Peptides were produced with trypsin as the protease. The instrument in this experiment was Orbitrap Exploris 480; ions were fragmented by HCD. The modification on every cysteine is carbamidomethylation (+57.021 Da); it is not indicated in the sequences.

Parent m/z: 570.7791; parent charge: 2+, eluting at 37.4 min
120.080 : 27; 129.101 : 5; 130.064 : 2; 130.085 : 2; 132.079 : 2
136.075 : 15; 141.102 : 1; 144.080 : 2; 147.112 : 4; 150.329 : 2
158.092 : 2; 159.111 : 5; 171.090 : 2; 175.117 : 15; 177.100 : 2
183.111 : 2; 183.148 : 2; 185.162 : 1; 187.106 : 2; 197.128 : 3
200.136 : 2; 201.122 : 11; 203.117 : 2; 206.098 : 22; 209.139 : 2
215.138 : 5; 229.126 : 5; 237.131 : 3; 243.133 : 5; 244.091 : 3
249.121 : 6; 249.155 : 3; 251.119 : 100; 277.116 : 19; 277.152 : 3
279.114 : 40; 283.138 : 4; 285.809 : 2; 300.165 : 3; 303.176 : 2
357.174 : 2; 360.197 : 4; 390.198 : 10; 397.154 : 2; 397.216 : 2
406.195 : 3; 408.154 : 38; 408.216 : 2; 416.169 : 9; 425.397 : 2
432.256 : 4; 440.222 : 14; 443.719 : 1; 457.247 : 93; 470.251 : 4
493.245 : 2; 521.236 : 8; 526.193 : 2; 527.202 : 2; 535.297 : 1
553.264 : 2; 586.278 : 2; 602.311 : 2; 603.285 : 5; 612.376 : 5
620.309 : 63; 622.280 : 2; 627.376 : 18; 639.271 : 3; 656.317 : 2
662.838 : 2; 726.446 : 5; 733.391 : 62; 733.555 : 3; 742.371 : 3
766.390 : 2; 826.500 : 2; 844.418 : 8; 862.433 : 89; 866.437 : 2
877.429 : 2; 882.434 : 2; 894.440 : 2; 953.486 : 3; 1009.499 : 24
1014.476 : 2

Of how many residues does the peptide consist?
It contains 9 residues.

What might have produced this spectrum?
* MFELYPGQR (firm)

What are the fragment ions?
y1 = 175.117, y2 = 303.176, y3 = 360.197, y4 = 457.247, y4 2+ = 229.126, y5 = 620.309, y6 = 733.391, y7 = 862.433, y8 = 1009.499, b2 = 279.114, b3 = 408.154, b4 = 521.236, y1-NH3 = 158.092, y4-NH3 = 440.222, y5-NH3 = 603.285, y7-H2O = 844.418, a2 = 251.119, a4 = 493.245, internal EL-CO = 215.138, internal EL = 243.133, internal FE-CO = 249.121, internal LY-CO = 249.155, internal FE = 277.116, internal LY = 277.152, internal PGQ = 283.138, internal FEL = 390.198, internal ELY = 406.195, immonium F = 120.080, immonium Y = 136.075

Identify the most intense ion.
The signal at m/z 251.119 is annotated a2: the first 2 residues (MF), charge 1+, minus CO.

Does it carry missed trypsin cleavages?
The peptide contains none.

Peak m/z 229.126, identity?
Identity of m/z 229.126: y4 2+ - the last 4 residues (PGQR), charge 2+.

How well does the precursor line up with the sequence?
From the calculated m/z, 570.7790, an error of +0.2 ppm follows.